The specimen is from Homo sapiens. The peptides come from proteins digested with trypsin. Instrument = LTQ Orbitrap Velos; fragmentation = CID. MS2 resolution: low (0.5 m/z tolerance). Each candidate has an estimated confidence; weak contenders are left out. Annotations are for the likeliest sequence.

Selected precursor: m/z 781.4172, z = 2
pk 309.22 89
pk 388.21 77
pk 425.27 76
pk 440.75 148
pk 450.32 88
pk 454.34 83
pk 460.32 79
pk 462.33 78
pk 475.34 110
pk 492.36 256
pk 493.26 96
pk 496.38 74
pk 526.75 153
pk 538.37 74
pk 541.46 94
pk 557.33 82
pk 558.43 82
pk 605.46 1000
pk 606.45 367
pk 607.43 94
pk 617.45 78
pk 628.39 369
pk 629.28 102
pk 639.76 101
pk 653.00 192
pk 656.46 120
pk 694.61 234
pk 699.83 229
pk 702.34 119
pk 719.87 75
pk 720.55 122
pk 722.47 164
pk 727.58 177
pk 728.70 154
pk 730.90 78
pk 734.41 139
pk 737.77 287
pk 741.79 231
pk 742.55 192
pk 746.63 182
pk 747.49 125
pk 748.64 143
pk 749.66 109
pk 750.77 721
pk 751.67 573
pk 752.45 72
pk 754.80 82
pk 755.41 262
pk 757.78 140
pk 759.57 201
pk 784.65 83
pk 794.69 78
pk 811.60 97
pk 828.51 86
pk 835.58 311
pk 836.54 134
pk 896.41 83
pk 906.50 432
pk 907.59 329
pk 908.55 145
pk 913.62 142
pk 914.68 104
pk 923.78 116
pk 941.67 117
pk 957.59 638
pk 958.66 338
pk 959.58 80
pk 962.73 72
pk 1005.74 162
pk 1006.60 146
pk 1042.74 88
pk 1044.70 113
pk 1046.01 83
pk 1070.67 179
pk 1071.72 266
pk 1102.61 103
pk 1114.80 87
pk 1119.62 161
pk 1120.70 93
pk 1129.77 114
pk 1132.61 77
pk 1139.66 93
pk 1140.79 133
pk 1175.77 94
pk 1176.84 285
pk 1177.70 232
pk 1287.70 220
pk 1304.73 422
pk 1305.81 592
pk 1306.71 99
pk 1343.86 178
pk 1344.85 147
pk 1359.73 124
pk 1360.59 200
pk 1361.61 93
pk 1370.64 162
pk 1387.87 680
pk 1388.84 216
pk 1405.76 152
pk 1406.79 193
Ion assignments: 605.46 -> y5, 1387.87 -> b13, 957.59 -> b9, 906.50 -> y8, 1304.73 -> y12, 606.45 -> y5 13C, 958.66 -> b9 13C, 835.58 -> y7, 1176.84 -> y11, 492.36 -> y4, 1177.70 -> y11 13C, 1388.84 -> b13 13C, 653.00 -> y12^2, 1070.67 -> b10, 727.58 -> b7, 1005.74 -> y9, 1119.62 -> y10, 734.41 -> y6, 836.54 -> y7 13C, 656.46 -> b6, 475.34 -> y4-NH3, 1102.61 -> y10-NH3, 811.60 -> b8-NH3, 493.26 -> y4 13C, 1139.66 -> b11-H2O, 1120.70 -> y10 13C, 828.51 -> b8, 557.33 -> b5, 730.90 -> y13^2, 388.21 -> y3-NH3, 425.27 -> b4-H2O
Suggested sequence: TRKGNVATEISTER
Confidence in the match: high
Elemental formula: C63H112N22O24 | Precursor error: -1.4 ppm | Bond coverage: 11 of 13 | Species: Homo sapiens | Precursor neutral mass: 1560.820 Da | Order not fixed by the main ion series: S11-E13